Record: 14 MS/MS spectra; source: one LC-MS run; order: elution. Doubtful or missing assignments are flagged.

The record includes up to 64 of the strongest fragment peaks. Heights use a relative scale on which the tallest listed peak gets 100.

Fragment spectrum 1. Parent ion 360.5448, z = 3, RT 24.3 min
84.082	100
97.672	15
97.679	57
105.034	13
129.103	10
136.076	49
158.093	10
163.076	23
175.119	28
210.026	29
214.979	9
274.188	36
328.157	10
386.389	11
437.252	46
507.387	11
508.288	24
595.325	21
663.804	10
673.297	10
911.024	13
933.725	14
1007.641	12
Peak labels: {"imm. K-NH3": 84.082, "imm. Y": 136.076, "y3": 437.252, "y2": 274.188, "y1": 175.119, "y4": 508.288, "y5": 595.325, "b2^2": 129.103, "y1-NH3": 158.093}
Shortlist:
#1 KKEVSAYVR, probability 99%
Modified residues: none
Calculated monoisotopic mass: 1078.6135 Da
Explained intensity: 58%
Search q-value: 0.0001

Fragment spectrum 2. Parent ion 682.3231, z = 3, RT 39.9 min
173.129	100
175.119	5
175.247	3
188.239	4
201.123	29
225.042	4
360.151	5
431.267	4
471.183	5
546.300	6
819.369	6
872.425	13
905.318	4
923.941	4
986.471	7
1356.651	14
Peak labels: {"a2": 173.129, "b2": 201.123, "y12": 1356.651, "y7": 872.425, "y8": 986.471, "y4": 546.300, "y3": 431.267}
Shortlist:
#1 TVSGSGAEPSSVNPNDDRQK, probability 90%
Modified residues: none
Calculated monoisotopic mass: 2043.9457 Da
Explained intensity: 82%
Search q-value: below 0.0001

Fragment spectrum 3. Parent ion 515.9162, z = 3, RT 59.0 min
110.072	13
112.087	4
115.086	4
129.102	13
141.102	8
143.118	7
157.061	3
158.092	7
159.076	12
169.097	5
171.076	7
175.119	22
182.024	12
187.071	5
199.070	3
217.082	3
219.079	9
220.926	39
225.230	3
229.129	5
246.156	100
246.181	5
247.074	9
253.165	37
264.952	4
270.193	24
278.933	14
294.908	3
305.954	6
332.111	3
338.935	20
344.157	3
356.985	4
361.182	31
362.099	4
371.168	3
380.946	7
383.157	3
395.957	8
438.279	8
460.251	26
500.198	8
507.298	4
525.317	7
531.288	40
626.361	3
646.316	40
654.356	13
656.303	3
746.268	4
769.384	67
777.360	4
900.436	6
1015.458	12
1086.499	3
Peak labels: {"y2": 246.156, "b7": 769.384, "y6": 646.316, "y5": 531.288, "b2-NH3": 253.165, "y3": 361.182, "y4": 460.251, "b2": 270.193, "y1": 175.119, "b6": 654.356, "b9": 1015.458, "internal-AS": 159.076, "internal-DM": 247.074, "internal-DM-CO": 219.079, "internal-PA-CO": 141.102, "internal-PASED": 500.198, "b4": 438.279, "b5": 525.317, "y1-NH3": 158.092, "b8": 900.436, "internal-PA": 169.097, "internal-DA": 187.071, "y2-NH3": 229.129, "b5-H2O": 507.298, "y7": 777.360, "internal-DMD": 362.099, "imm. R-NH3": 112.087, "y3-NH3": 344.157, "a6": 626.361, "internal-SE-H2O": 199.070, "b10": 1086.499, "internal-SED": 332.111, "internal-SE": 217.082}
Shortlist:
#1 IRPASEDMDAVDAR, probability 99%
Modified residues: none
Calculated monoisotopic mass: 1544.7253 Da
Explained intensity: 74%
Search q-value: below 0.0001

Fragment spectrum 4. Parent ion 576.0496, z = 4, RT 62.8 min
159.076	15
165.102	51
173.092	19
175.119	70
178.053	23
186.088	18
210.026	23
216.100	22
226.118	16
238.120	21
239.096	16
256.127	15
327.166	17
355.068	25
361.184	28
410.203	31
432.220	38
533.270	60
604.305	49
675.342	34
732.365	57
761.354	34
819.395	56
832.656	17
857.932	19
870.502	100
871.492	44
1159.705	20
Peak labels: {"b8": 870.502, "y1": 175.119, "y5": 533.270, "y8": 732.365, "y9": 819.395, "y6": 604.305, "y4": 432.220, "y7": 675.342, "y9^2": 410.203, "y3": 361.184, "internal-TN": 216.100, "internal-PGT-H2O": 238.120, "internal-TA": 173.092, "internal-NA": 186.088, "internal-PGTA": 327.166, "internal-GT": 159.076, "internal-PGT": 256.127}
Shortlist:
#1 LQAHIHAVPGTATNASGAATAGER, probability 90%
Modified residues: none
Calculated monoisotopic mass: 2300.1622 Da
Explained intensity: 69%
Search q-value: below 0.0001

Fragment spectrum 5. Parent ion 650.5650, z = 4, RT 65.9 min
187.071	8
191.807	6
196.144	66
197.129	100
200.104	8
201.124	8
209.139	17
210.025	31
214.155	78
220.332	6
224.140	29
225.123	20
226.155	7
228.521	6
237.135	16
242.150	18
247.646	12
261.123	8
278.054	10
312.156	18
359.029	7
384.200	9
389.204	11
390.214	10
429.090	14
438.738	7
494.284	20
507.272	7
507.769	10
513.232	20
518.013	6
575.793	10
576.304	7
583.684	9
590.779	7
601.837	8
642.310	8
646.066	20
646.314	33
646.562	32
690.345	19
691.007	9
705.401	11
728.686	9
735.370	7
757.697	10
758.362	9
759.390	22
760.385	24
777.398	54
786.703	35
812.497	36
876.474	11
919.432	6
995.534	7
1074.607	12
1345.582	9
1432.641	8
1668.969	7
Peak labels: {"internal-VP": 197.129, "a2": 214.155, "y6": 777.398, "y20^3": 786.703, "parent-NH3^4": 646.314, "parent-NH3^4 iso1": 646.562, "b2-H2O": 224.140, "y6-NH3": 760.385, "y6-H2O": 759.390, "b5-H2O": 513.232, "parent-H2O^4": 646.066, "b2-NH3": 225.123, "y3": 494.284, "y11^2": 690.345, "b3-NH3": 312.156, "b2": 242.150, "internal-HV-CO": 209.139, "internal-HV": 237.135, "y3^2": 247.646, "y7": 876.474, "y6^2": 389.204, "y19^3": 757.697, "y9^2": 575.793, "y9^3": 384.200, "y18^3": 728.686, "b13-NH3": 1432.641, "internal-LS": 201.124, "internal-GE": 187.071, "y8^2": 507.272, "y8-H2O": 995.534, "y7^2": 438.738}
Shortlist:
#1 QLSSDGEREAFTQHHVPADRYR, probability 90%
Modified residues: none
Calculated monoisotopic mass: 2598.2324 Da
Explained intensity: 67%
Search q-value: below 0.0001

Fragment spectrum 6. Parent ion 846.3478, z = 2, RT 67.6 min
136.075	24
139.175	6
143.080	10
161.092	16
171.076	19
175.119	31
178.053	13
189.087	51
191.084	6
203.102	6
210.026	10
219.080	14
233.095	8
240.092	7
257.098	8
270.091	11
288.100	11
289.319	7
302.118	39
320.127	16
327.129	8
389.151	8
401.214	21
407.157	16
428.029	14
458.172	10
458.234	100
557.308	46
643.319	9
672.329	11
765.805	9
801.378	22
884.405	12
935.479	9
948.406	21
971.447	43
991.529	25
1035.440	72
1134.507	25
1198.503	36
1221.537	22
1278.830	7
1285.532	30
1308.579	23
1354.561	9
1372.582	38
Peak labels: {"y4": 458.234, "y9": 1035.440, "b2": 189.087, "y5": 557.308, "y9-CH4SO": 971.447, "b3-H2O": 302.118, "y10": 1198.503, "y1": 175.119, "y11": 1285.532, "y10-CH4SO": 1134.507, "imm. Y": 136.075, "y11-CH4SO": 1221.537, "y7": 801.378, "y3": 401.214, "y8": 948.406, "b2-H2O": 171.076, "b3": 320.127, "a2": 161.092, "b4": 407.157, "internal-MS": 219.080, "y8-CH4SO": 884.405, "y6": 672.329, "y12-H2O": 1354.561, "b4-H2O": 389.151, "internal-TM": 233.095, "internal-MS-CO": 191.084}
Shortlist:
#1 STMSSYSM[Oxidation]EDVGPER, probability 99%
Modified residues: oxidation on M8
Calculated monoisotopic mass: 1690.6815 Da
Explained intensity: 75%
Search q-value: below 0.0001

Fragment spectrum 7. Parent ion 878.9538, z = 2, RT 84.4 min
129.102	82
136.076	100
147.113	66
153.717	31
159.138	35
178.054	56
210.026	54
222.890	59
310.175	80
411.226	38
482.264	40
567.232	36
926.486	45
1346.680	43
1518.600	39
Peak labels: {"imm. Y": 136.076, "y1-H2O": 129.102, "y2": 310.175, "y1": 147.113, "b8": 926.486, "b12": 1346.680, "y4": 482.264, "y3": 411.226}
Shortlist:
#1 SNNINRINSYVATYK, probability 90%
Modified residues: none
Calculated monoisotopic mass: 1755.8904 Da
Explained intensity: 62%
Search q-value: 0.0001

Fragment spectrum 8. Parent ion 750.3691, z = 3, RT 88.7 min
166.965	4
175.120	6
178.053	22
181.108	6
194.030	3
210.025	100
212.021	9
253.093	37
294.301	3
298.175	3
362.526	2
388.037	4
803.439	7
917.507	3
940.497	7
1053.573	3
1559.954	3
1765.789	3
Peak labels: {"b2": 253.093, "y9": 940.497, "y8": 803.439, "y1": 175.120, "y10": 1053.573, "internal-PSL": 298.175}
Shortlist:
#1 HDPSLMMGQQALHGSALQATR, probability 90%
Modified residues: none
Calculated monoisotopic mass: 2248.0841 Da
Explained intensity: 28%
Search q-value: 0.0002

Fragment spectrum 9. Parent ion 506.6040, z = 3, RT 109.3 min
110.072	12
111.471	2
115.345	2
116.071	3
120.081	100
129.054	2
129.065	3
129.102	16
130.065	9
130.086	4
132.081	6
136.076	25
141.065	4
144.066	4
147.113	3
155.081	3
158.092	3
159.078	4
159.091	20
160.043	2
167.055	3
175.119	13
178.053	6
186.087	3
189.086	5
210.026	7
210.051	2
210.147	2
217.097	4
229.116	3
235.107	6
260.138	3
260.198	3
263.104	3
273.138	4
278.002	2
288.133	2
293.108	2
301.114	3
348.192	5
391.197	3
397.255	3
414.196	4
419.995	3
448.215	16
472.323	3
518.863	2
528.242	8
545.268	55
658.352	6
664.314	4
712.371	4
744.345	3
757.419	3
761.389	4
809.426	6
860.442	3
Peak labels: {"y5": 545.268, "imm. Y": 136.076, "y4": 448.215, "y1": 175.119, "y5-NH3": 528.242, "y6": 658.352, "internal-LYA": 348.192, "b7": 761.389, "b4": 414.196, "y5^2": 273.138, "y7": 757.419, "y3": 391.197, "internal-DGQ": 301.114, "b8": 860.442, "y1-NH3": 158.092, "b2": 229.116}
Shortlist:
#1 LDGQLYAVLPGSER, probability 99%
Modified residues: none
Calculated monoisotopic mass: 1516.7886 Da
Explained intensity: 36%
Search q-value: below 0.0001

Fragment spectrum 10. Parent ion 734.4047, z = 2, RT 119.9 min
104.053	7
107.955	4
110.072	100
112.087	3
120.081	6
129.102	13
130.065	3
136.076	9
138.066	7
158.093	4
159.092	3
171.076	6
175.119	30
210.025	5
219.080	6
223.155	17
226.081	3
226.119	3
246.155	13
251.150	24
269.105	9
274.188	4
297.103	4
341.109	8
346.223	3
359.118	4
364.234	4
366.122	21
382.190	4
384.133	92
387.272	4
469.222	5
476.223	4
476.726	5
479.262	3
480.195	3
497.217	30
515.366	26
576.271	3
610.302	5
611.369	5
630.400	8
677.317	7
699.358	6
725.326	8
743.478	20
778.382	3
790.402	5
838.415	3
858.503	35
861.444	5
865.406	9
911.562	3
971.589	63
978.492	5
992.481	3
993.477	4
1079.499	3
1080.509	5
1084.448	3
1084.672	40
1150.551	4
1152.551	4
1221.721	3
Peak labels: {"imm. H": 110.072, "b3": 384.133, "y8": 971.589, "y9": 1084.672, "y7": 858.503, "y1": 175.119, "b4": 497.217, "y4": 515.366, "internal-HL": 251.150, "b3-H2O": 366.122, "y6": 743.478, "internal-HL-CO": 223.155, "internal-MH": 269.105, "b6": 725.326, "imm. M": 104.053, "a2": 219.080, "a4": 469.222, "b5": 610.302, "y10^2": 611.369, "internal-MHL": 382.190, "y1-NH3": 158.093, "internal-HLL": 364.234, "y2": 274.188, "y3": 387.272, "b7": 838.415, "internal-HLLD": 479.262, "imm. R-NH3": 112.087, "y10": 1221.721}
Shortlist:
#1 DMHLLDIDKLVR, probability 85%
#2 DMHILDIDKLVR, probability 10%
Modified residues: none
Calculated monoisotopic mass: 1466.7915 Da
Explained intensity: 76%
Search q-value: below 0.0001

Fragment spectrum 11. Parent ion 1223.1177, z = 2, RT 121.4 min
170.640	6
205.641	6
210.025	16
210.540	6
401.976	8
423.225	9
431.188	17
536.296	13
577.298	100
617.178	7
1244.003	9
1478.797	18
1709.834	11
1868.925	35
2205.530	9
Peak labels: {"y5": 577.298, "b18": 1868.925, "b14": 1478.797, "b4": 536.296, "y3": 423.225}
Shortlist:
#1 ELHRPALTTSAMGLFGGEPGFEK, probability 60%
#2 other, probability 40%

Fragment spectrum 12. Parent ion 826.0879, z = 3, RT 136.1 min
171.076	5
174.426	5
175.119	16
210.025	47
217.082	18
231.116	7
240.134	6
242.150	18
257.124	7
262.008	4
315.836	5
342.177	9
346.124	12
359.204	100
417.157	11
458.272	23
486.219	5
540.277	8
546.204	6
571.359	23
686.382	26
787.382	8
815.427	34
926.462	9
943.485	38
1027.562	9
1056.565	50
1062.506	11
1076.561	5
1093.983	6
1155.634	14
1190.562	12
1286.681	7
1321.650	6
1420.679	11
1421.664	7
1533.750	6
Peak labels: {"y3": 359.204, "y9": 1056.565, "y8": 943.485, "y7": 815.427, "y6": 686.382, "y5": 571.359, "y4": 458.272, "b2": 217.082, "internal-LQ": 242.150, "y1": 175.119, "y10": 1155.634, "b10": 1190.562, "b3": 346.124, "b9": 1062.506, "b4": 417.157, "b12": 1420.679, "y8-NH3": 926.462, "y3-NH3": 342.177, "b7": 787.382, "y11": 1286.681, "internal-QQ": 257.124, "internal-MV": 231.116, "b5": 546.204, "b13": 1533.750, "internal-LQED": 486.219}
Shortlist:
#1 TDEAEKLFQQMVLQEDLVPSR, probability 99%
Modified residues: none
Calculated monoisotopic mass: 2475.2315 Da
Explained intensity: 81%
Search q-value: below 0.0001

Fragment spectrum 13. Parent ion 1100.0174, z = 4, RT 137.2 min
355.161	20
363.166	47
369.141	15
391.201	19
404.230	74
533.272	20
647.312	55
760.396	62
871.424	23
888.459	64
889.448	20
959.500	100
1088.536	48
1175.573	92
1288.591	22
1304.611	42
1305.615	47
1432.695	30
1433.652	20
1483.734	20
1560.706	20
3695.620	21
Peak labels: {"y8": 959.500, "y10": 1175.573, "y3": 404.230, "y7": 888.459, "y6": 760.396, "y5": 647.312, "y9": 1088.536, "y11 iso1": 1305.615, "b3": 363.166, "y11": 1304.611, "y7-NH3": 871.424, "internal-PQE": 355.161, "y13": 1560.706, "y4": 533.272}
Shortlist:
#1 YAQPQEVLKYFDADERAMYQQYVQQESEAQLNEWAK, probability 90%
Modified residues: none
Calculated monoisotopic mass: 4396.0383 Da
Explained intensity: 81%
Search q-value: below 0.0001

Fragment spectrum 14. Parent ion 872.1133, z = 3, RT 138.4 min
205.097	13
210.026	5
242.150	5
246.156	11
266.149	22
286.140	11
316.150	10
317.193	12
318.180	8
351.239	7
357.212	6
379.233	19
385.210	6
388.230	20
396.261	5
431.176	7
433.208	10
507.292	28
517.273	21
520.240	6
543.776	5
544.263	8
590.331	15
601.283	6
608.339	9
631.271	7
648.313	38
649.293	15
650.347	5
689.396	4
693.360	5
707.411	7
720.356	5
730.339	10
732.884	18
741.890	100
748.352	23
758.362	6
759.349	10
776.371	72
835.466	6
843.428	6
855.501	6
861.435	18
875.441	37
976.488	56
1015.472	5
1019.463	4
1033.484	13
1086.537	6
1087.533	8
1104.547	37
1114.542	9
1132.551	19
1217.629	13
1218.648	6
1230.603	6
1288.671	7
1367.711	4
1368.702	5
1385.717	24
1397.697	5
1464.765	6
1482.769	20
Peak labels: {"y14^2": 741.890, "y7": 776.371, "y9": 976.488, "y6": 648.313, "y8": 875.441, "y10": 1104.547, "internal-PPALQ": 507.292, "y13": 1385.717, "b7": 748.352, "internal-PPA": 266.149, "y5": 517.273, "y4": 388.230, "y14": 1482.769, "internal-PPAL": 379.233, "b11": 1132.551, "y14-H2O^2": 732.884, "b8": 861.435, "b2": 205.097, "b10": 1033.484, "y11": 1217.629, "y3": 317.193, "y2": 246.156, "internal-LGD": 286.140, "b4": 433.208, "y6-NH3^2": 316.150, "b7-H2O": 730.339, "y7-NH3": 759.349, "internal-PPALQT": 608.339, "b11-H2O": 1114.542, "b3": 318.180, "y10-NH3^2": 544.263, "b6-H2O": 631.271, "y12": 1288.671, "internal-DSEV": 431.176, "b8-H2O": 843.428, "y7-H2O": 758.362, "y14-H2O": 1464.765, "internal-VLGD": 385.210, "b5": 520.240, "y10-H2O": 1086.537, "y13^2": 693.360, "y10-H2O^2": 543.776, "a7": 720.356, "y13-NH3": 1368.702, "internal-LQ": 242.150, "b10-H2O": 1015.472, "b14": 1397.697, "y13-H2O": 1367.711}
Shortlist:
#1 GFLDSEVLGDVPPALQTVQMEAAAR, probability 99%
Modified residues: none
Calculated monoisotopic mass: 2613.3109 Da
Explained intensity: 88%
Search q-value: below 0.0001

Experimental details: Organisms in this study: Leishmania tarentolae and Trypanosoma cruzi cruzi. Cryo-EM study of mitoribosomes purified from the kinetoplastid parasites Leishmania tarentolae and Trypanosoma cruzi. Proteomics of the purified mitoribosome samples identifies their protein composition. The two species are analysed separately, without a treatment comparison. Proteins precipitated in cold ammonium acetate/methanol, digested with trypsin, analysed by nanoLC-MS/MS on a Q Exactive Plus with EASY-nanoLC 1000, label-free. Digestion was done with trypsin. Fragmentation mode: HCD.